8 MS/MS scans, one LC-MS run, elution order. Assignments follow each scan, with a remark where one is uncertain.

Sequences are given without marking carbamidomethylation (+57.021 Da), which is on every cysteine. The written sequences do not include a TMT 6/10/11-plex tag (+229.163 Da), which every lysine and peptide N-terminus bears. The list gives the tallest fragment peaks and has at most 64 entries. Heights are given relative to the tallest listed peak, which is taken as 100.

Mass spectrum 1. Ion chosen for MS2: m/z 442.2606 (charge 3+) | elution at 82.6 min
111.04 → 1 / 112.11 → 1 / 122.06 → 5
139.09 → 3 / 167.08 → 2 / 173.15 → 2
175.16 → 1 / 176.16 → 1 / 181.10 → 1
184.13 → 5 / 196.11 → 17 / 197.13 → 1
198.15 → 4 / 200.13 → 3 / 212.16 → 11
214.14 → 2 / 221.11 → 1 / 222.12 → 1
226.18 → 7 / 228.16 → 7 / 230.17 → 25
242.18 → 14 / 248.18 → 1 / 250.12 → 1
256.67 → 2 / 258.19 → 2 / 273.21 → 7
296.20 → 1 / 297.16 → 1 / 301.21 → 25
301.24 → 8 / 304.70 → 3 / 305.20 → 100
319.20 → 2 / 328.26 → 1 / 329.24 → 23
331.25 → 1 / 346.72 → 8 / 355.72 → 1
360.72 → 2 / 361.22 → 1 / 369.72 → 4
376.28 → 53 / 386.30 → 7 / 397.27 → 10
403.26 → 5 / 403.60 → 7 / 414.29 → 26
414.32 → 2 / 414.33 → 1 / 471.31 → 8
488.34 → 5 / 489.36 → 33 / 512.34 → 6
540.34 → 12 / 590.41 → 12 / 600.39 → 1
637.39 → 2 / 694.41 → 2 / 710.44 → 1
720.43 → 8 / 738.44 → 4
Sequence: ALGS[Phospho]PTLK - almost certain, 99%
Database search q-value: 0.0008
Precursor neutral mass: 1323.760 Da
Order not fixed by the main ion series: S4-P5
Identified fragments:
111.04 → 1 ? / 112.11 → 1 ? / 122.06 → 5 ?
139.09 → 3 ? / 167.08 → 2 ? / 173.15 → 2 ?
175.16 → 1 ? / 176.16 → 1 ? / 181.10 → 1 ?
184.13 → 5 ? / 196.11 → 17 ? / 197.13 → 1 ?
198.15 → 4 ? / 200.13 → 3 ? / 212.16 → 11 ?
214.14 → 2 ? / 221.11 → 1 ? / 222.12 → 1 ?
226.18 → 7 ? / 228.16 → 7 ? / 230.17 → 25 cleaved tag
242.18 → 14 ? / 248.18 → 1 ? / 250.12 → 1 ?
256.67 → 2 ? / 258.19 → 2 ? / 273.21 → 7 a1
296.20 → 1 ? / 297.16 → 1 ? / 301.21 → 25 b1
301.24 → 8 ? / 304.70 → 3 ? / 305.20 → 100 ?
319.20 → 2 ? / 328.26 → 1 ? / 329.24 → 23 ?
331.25 → 1 ? / 346.72 → 8 ? / 355.72 → 1 ?
360.72 → 2 ? / 361.22 → 1 ? / 369.72 → 4 ?
376.28 → 53 y1 / 386.30 → 7 a2 / 397.27 → 10 ?
403.26 → 5 ? / 403.60 → 7 ? / 414.29 → 26 b2
414.32 → 2 ? / 414.33 → 1 ? / 471.31 → 8 b3
488.34 → 5 ? / 489.36 → 33 y2 / 512.34 → 6 ?
540.34 → 12 b4-H3PO4 / 590.41 → 12 y3 / 600.39 → 1 ?
637.39 → 2 b5-H3PO4 / 694.41 → 2 ? / 710.44 → 1 ?
720.43 → 8 ? / 738.44 → 4 b6-H3PO4

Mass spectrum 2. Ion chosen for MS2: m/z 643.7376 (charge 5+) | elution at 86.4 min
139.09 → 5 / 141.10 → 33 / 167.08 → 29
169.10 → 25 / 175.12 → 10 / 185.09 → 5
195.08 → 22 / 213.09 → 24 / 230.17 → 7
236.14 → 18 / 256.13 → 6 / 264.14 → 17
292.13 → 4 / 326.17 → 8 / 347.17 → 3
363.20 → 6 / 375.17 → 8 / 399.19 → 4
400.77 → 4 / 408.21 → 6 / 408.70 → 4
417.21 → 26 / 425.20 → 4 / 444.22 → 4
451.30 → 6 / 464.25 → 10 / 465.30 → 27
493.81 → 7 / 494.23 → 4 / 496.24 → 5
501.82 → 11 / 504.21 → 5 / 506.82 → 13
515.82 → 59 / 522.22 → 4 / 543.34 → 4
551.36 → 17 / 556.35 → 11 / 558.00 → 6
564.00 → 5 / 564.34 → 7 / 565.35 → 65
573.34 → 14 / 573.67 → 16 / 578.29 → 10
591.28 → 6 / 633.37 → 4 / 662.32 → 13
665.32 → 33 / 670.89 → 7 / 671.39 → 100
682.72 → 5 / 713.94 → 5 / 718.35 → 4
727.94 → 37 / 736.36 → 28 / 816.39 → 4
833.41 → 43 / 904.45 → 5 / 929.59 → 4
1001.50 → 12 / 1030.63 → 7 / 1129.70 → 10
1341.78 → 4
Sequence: AKAAETVPDLPS[Phospho]PPTEAPAPASNTSTR - more likely than not, 80%; AKAAETVPDLPSPPT[Phospho]EAPAPASNTSTR - less likely, 20%
Precursor neutral mass: 3213.652 Da
Identified fragments for the first candidate:
139.09 → 5 ? / 141.10 → 33 int AP-CO / 167.08 → 29 ?
169.10 → 25 int AP / 175.12 → 10 y1 / 185.09 → 5 int PD-CO
195.08 → 22 ? / 213.09 → 24 int PD / 230.17 → 7 cleaved tag
236.14 → 18 ? / 256.13 → 6 int PAS / 264.14 → 17 ?
292.13 → 4 ? / 326.17 → 8 int PDL / 347.17 → 3 ?
363.20 → 6 y3 / 375.17 → 8 ? / 399.19 → 4 int PTEA
400.77 → 4 b4++ / 408.21 → 6 y8-H2O++ / 408.70 → 4 y8-NH3++
417.21 → 26 y8++ / 425.20 → 4 int PPTE / 444.22 → 4 ?
451.30 → 6 ? / 464.25 → 10 y4 / 465.30 → 27 b5++
493.81 → 7 ? / 494.23 → 4 ? / 496.24 → 5 int PPTEA
501.82 → 11 ? / 504.21 → 5 ? / 506.82 → 13 b6-H2O++
515.82 → 59 b6++ / 522.22 → 4 ? / 543.34 → 4 ?
551.36 → 17 ? / 556.35 → 11 b7-H2O++ / 558.00 → 6 ?
564.00 → 5 ? / 564.34 → 7 ? / 565.35 → 65 b7++
573.34 → 14 ? / 573.67 → 16 ? / 578.29 → 10 y5
591.28 → 6 ? / 633.37 → 4 ? / 662.32 → 13 ?
665.32 → 33 y6 / 670.89 → 7 ? / 671.39 → 100 b9++
682.72 → 5 ? / 713.94 → 5 ? / 718.35 → 4 y7-H2O
727.94 → 37 b10++ / 736.36 → 28 y7 / 816.39 → 4 y8-NH3
833.41 → 43 y8 / 904.45 → 5 y9 / 929.59 → 4 b5
1001.50 → 12 y10 / 1030.63 → 7 b6 / 1129.70 → 10 b7
1341.78 → 4 b9

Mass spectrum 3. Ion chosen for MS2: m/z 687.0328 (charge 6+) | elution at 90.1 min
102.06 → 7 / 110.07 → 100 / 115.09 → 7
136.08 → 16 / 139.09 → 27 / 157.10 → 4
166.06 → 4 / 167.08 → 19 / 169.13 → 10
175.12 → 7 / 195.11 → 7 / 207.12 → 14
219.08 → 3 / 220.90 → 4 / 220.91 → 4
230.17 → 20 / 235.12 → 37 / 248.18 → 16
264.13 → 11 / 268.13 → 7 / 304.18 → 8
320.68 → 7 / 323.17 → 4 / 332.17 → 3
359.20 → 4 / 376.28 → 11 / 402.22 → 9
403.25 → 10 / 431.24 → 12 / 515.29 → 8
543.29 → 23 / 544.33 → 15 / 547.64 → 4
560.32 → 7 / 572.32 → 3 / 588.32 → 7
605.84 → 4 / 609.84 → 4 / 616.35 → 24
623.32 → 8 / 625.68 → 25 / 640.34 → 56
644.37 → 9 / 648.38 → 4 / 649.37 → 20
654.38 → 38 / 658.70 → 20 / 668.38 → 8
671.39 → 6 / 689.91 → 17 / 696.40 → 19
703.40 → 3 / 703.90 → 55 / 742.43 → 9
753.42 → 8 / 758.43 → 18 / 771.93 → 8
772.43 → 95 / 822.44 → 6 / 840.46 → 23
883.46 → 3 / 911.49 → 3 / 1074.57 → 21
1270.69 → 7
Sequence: GDGLVAPRPGSVAHPPHVIPNS[Phospho]PPSTPVPHSLPPSPSR - about even, 50%; GDGLVAPRPGSVAHPPHVIPNSPPST[Phospho]PVPHSLPPSPSR - less likely, 35%; GDGLVAPRPGSVAHPPHVIPNSPPS[Phospho]TPVPHSLPPSPSR - less likely, 10%
Precursor neutral mass: 4116.153 Da
Identified fragments for the first candidate:
102.06 → 7 ? / 110.07 → 100 imm. H / 115.09 → 7 ?
136.08 → 16 ? / 139.09 → 27 ? / 157.10 → 4 ?
166.06 → 4 ? / 167.08 → 19 ? / 169.13 → 10 ?
175.12 → 7 y1 / 195.11 → 7 int PP / 207.12 → 14 int HP-CO
219.08 → 3 ? / 220.90 → 4 ? / 220.91 → 4 ?
230.17 → 20 cleaved tag / 235.12 → 37 int HP / 248.18 → 16 ?
264.13 → 11 ? / 268.13 → 7 ? / 304.18 → 8 ?
320.68 → 7 y6++ / 323.17 → 4 ? / 332.17 → 3 int HPP
359.20 → 4 y3 / 376.28 → 11 ? / 402.22 → 9 b2
403.25 → 10 ? / 431.24 → 12 int PPHV / 515.29 → 8 b14+++
543.29 → 23 y5 / 544.33 → 15 a4 / 547.64 → 4 b15+++
560.32 → 7 ? / 572.32 → 3 b4 / 588.32 → 7 ?
605.84 → 4 ? / 609.84 → 4 b11-H2O++ / 616.35 → 24 ?
623.32 → 8 y6-NH3 / 625.68 → 25 b17+++ / 640.34 → 56 y6
644.37 → 9 ? / 648.38 → 4 ? / 649.37 → 20 ?
654.38 → 38 ? / 658.70 → 20 b18+++ / 668.38 → 8 b12++
671.39 → 6 b5 / 689.91 → 17 ? / 696.40 → 19 b19+++
703.40 → 3 ? / 703.90 → 55 b13++ / 742.43 → 9 b6
753.42 → 8 y7 / 758.43 → 18 ? / 771.93 → 8 ?
772.43 → 95 b14++ / 822.44 → 6 ? / 840.46 → 23 y8
883.46 → 3 ? / 911.49 → 3 ? / 1074.57 → 21 y10
1270.69 → 7 y12

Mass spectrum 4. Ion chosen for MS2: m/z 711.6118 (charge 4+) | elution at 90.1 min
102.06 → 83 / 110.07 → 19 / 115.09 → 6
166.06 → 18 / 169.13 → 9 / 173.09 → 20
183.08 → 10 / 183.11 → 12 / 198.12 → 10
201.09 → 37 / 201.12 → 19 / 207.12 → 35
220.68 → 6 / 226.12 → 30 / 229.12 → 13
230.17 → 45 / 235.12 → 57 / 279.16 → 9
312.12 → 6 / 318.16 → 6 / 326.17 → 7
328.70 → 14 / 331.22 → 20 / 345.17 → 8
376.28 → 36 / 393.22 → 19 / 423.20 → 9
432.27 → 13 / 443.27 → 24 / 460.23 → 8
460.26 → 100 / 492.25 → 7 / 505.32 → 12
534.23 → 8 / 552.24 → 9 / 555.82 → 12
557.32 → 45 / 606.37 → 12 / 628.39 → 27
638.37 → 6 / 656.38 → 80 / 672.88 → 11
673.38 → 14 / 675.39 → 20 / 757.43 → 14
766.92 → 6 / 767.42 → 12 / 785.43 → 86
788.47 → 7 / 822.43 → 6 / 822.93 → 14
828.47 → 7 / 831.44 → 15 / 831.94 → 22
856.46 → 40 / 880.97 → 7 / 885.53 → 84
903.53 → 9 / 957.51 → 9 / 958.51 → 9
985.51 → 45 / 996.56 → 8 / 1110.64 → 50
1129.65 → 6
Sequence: TEPVEAEVESTPHPQPLS[Phospho]TEK - highly likely, 95%; TEPVEAEVESTPHPQPLST[Phospho]EK - less likely, 5%
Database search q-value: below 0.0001
Precursor neutral mass: 2842.418 Da
Order not fixed by the main ion series: V8-Q15, P16-S18
Identified fragments for the first candidate:
102.06 → 83 imm. E / 110.07 → 19 imm. H / 115.09 → 6 ?
166.06 → 18 ? / 169.13 → 9 ? / 173.09 → 20 int EA-CO
183.08 → 10 int EA-H2O / 183.11 → 12 ? / 198.12 → 10 int PQ-CO
201.09 → 37 int EA / 201.12 → 19 int VE-CO / 207.12 → 35 int PH-CO
220.68 → 6 ? / 226.12 → 30 int PQ / 229.12 → 13 int VE
230.17 → 45 cleaved tag / 235.12 → 57 int PH / 279.16 → 9 ?
312.12 → 6 ? / 318.16 → 6 ? / 326.17 → 7 int EPV
328.70 → 14 ? / 331.22 → 20 b1 / 345.17 → 8 ?
376.28 → 36 y1 / 393.22 → 19 ? / 423.20 → 9 int STPH
432.27 → 13 a2 / 443.27 → 24 y6-H3PO4++ / 460.23 → 8 int PHPQ
460.26 → 100 b2 / 492.25 → 7 y6++ / 505.32 → 12 y2
534.23 → 8 ? / 552.24 → 9 ? / 555.82 → 12 y8-H3PO4++
557.32 → 45 b3 / 606.37 → 12 y3 / 628.39 → 27 a4
638.37 → 6 b4-H2O / 656.38 → 80 b4 / 672.88 → 11 y10-H3PO4++
673.38 → 14 y10-H3PO4++ M+1 / 675.39 → 20 y4-H3PO4 / 757.43 → 14 a5
766.92 → 6 y12-H3PO4++ / 767.42 → 12 b5-H2O / 785.43 → 86 b5
788.47 → 7 y5-H3PO4 / 822.43 → 6 ? / 822.93 → 14 ?
828.47 → 7 a6 / 831.44 → 15 y13-H3PO4++ / 831.94 → 22 y13-H3PO4++ M+1
856.46 → 40 b6 / 880.97 → 7 y14-H3PO4++ / 885.53 → 84 y6-H3PO4
903.53 → 9 ? / 957.51 → 9 a7 / 958.51 → 9 a7 M+1
985.51 → 45 b7 / 996.56 → 8 ? / 1110.64 → 50 y8-H3PO4
1129.65 → 6 ?

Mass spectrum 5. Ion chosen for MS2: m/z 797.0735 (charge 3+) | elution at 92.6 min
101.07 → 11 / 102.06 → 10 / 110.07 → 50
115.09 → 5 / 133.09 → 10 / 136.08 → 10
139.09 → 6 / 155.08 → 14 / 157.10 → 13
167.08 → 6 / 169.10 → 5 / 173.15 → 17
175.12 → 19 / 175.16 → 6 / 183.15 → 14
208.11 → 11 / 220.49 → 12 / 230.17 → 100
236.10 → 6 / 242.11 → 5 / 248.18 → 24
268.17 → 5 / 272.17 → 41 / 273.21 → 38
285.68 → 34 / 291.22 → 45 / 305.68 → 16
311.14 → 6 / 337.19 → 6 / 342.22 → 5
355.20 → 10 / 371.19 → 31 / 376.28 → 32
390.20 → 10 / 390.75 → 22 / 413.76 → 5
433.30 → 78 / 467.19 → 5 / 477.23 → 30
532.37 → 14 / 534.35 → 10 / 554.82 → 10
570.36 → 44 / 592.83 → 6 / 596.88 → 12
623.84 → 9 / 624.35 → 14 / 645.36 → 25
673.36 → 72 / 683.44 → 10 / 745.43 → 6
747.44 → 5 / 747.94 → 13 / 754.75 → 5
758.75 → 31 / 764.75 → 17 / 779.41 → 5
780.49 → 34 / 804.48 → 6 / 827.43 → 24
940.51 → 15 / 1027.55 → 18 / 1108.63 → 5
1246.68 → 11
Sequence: CSPVPGLSSS[Phospho]PSGSPLHGK - more likely than not, 75%; CSPVPGLSS[Phospho]SPSGSPLHGK - less likely, 20%
Precursor neutral mass: 2388.199 Da
Identified fragments for the first candidate:
101.07 → 11 ? / 102.06 → 10 ? / 110.07 → 50 imm. H
115.09 → 5 ? / 133.09 → 10 ? / 136.08 → 10 ?
139.09 → 6 ? / 155.08 → 14 int PG / 157.10 → 13 ?
167.08 → 6 ? / 169.10 → 5 ? / 173.15 → 17 ?
175.12 → 19 ? / 175.16 → 6 ? / 183.15 → 14 ?
208.11 → 11 ? / 220.49 → 12 ? / 230.17 → 100 cleaved tag
236.10 → 6 ? / 242.11 → 5 int PSG / 248.18 → 24 ?
268.17 → 5 int PGL / 272.17 → 41 ? / 273.21 → 38 ?
285.68 → 34 y3++ / 291.22 → 45 ? / 305.68 → 16 ?
311.14 → 6 ? / 337.19 → 6 ? / 342.22 → 5 y4++
355.20 → 10 int PGLS / 371.19 → 31 ? / 376.28 → 32 y1
390.20 → 10 b1 / 390.75 → 22 y5++ / 413.76 → 5 ?
433.30 → 78 y2 / 467.19 → 5 ? / 477.23 → 30 b2
532.37 → 14 ? / 534.35 → 10 ? / 554.82 → 10 y9++
570.36 → 44 y3 / 592.83 → 6 ? / 596.88 → 12 ?
623.84 → 9 ? / 624.35 → 14 ? / 645.36 → 25 a4
673.36 → 72 b4 / 683.44 → 10 y4 / 745.43 → 6 ?
747.44 → 5 ? / 747.94 → 13 ? / 754.75 → 5 ?
758.75 → 31 ? / 764.75 → 17 ? / 779.41 → 5 ?
780.49 → 34 y5 / 804.48 → 6 ? / 827.43 → 24 b6
940.51 → 15 b7 / 1027.55 → 18 b8 / 1108.63 → 5 y9
1246.68 → 11 ?

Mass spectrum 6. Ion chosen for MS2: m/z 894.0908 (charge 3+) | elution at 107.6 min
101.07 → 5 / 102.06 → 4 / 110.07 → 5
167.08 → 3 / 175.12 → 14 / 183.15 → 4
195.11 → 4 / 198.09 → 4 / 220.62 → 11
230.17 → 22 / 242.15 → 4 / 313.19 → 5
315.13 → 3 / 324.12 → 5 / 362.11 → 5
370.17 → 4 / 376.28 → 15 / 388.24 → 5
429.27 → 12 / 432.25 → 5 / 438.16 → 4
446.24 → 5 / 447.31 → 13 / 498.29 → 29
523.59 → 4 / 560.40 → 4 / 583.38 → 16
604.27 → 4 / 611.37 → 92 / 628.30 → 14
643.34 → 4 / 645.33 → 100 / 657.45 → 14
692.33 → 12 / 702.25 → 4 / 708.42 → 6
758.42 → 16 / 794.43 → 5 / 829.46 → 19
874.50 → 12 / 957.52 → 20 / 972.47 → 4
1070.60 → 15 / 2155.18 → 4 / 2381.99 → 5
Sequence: AQS[Phospho]LPPS[Phospho]PENAELQAIPGSQTR - almost certain, 99%
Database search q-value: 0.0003
Precursor neutral mass: 2679.251 Da
Order not fixed by the main ion series: A1-Q2, S3-E12, P17-T21
Identified fragments:
101.07 → 5 imm. Q / 102.06 → 4 imm. E / 110.07 → 5 ?
167.08 → 3 ? / 175.12 → 14 y1 / 183.15 → 4 ?
195.11 → 4 int PP / 198.09 → 4 ? / 220.62 → 11 ?
230.17 → 22 cleaved tag / 242.15 → 4 int LQ / 313.19 → 5 int LQA
315.13 → 3 int ENA / 324.12 → 5 ? / 362.11 → 5 int PPS[Phospho]
370.17 → 4 int PGSQ / 376.28 → 15 ? / 388.24 → 5 ?
429.27 → 12 b2 / 432.25 → 5 ? / 438.16 → 4 ?
446.24 → 5 ? / 447.31 → 13 ? / 498.29 → 29 b3-H3PO4
523.59 → 4 ? / 560.40 → 4 ? / 583.38 → 16 ?
604.27 → 4 ? / 611.37 → 92 b4-H3PO4 / 628.30 → 14 y6-NH3
643.34 → 4 ? / 645.33 → 100 y6 / 657.45 → 14 ?
692.33 → 12 b4-NH3 / 702.25 → 4 int PPS[Phospho]PEN / 708.42 → 6 b5-H3PO4
758.42 → 16 y7 / 794.43 → 5 ? / 829.46 → 19 y8
874.50 → 12 ? / 957.52 → 20 y9 / 972.47 → 4 ?
1070.60 → 15 y10 / 2155.18 → 4 ? / 2381.99 → 5 ?

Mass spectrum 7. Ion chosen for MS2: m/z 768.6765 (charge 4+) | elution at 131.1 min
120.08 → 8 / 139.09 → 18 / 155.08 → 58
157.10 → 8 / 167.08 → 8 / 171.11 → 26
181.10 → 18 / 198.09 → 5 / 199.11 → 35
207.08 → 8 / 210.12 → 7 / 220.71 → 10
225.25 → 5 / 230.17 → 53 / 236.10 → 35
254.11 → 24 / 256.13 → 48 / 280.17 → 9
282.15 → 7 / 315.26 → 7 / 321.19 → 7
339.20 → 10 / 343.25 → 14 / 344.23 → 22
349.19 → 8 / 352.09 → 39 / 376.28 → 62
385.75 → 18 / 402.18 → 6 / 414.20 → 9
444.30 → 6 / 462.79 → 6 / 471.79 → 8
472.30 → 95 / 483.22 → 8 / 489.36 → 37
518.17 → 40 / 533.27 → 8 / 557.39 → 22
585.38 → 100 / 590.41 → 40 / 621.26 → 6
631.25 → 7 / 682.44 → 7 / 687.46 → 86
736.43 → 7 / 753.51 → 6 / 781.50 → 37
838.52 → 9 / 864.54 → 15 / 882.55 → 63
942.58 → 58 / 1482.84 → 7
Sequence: IEIPVTPTSQSVPSS[Phospho]PSIPGTPTLK - less likely, 30%; IEIPVTPTS[Phospho]QSVPSSPSIPGTPTLK - less likely, 15%; IEIPVTPT[Phospho]SQSVPSSPSIPGTPTLK - less likely, 10%; IEIPVTPTSQS[Phospho]VPSSPSIPGTPTLK - less likely, 10%
Precursor neutral mass: 3070.677 Da
Identified fragments for the first candidate:
120.08 → 8 ? / 139.09 → 18 ? / 155.08 → 58 int PG
157.10 → 8 ? / 167.08 → 8 ? / 171.11 → 26 int TP-CO
181.10 → 18 int TP-H2O / 198.09 → 5 ? / 199.11 → 35 int TP
207.08 → 8 ? / 210.12 → 7 ? / 220.71 → 10 ?
225.25 → 5 ? / 230.17 → 53 cleaved tag / 236.10 → 35 ?
254.11 → 24 ? / 256.13 → 48 int PGT / 280.17 → 9 ?
282.15 → 7 ? / 315.26 → 7 a1 / 321.19 → 7 ?
339.20 → 10 ? / 343.25 → 14 b1 / 344.23 → 22 y4++
349.19 → 8 ? / 352.09 → 39 int PSS[Phospho] / 376.28 → 62 y1
385.75 → 18 y5-H2O++ / 402.18 → 6 ? / 414.20 → 9 int PTSQ
444.30 → 6 a2 / 462.79 → 6 y7-H2O++ / 471.79 → 8 y7++
472.30 → 95 b2 / 483.22 → 8 ? / 489.36 → 37 y2
518.17 → 40 ? / 533.27 → 8 ? / 557.39 → 22 a3
585.38 → 100 b3 / 590.41 → 40 y3 / 621.26 → 6 ?
631.25 → 7 ? / 682.44 → 7 b4 / 687.46 → 86 y4
736.43 → 7 ? / 753.51 → 6 a5 / 781.50 → 37 b5
838.52 → 9 ? / 864.54 → 15 b6-H2O / 882.55 → 63 b6
942.58 → 58 y7 / 1482.84 → 7 ?

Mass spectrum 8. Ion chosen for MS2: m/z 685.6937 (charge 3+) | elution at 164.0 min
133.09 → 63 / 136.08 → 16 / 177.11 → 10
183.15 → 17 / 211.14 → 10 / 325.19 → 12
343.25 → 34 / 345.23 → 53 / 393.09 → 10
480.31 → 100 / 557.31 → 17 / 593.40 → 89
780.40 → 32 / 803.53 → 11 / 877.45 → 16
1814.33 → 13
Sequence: IHLPLNYPPGS[Phospho]PDLGR - almost certain, 99%
Precursor neutral mass: 2054.059 Da
Order not fixed by the main ion series: P4-L5, N6-S11, P12-D13, L14-R16
Identified fragments:
133.09 → 63 ? / 136.08 → 16 imm. Y / 177.11 → 10 ?
183.15 → 17 int LP-CO / 211.14 → 10 int LP / 325.19 → 12 int PLN
343.25 → 34 b1 / 345.23 → 53 y3 / 393.09 → 10 ?
480.31 → 100 b2 / 557.31 → 17 y5 / 593.40 → 89 b3
780.40 → 32 y8-H3PO4 / 803.53 → 11 b5 / 877.45 → 16 y9-H3PO4
1814.33 → 13 ?

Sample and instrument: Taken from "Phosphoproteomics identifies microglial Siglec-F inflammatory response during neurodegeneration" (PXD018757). Source species: Mus musculus. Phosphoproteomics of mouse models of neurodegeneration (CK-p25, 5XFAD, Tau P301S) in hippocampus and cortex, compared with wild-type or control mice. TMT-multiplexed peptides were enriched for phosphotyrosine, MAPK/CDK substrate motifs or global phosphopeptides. Sample conditions: method: TMT labelled, phosphopeptide enrichment, LC-MS/MS. Digestion was done with trypsin. Precursor fragmentation: HCD.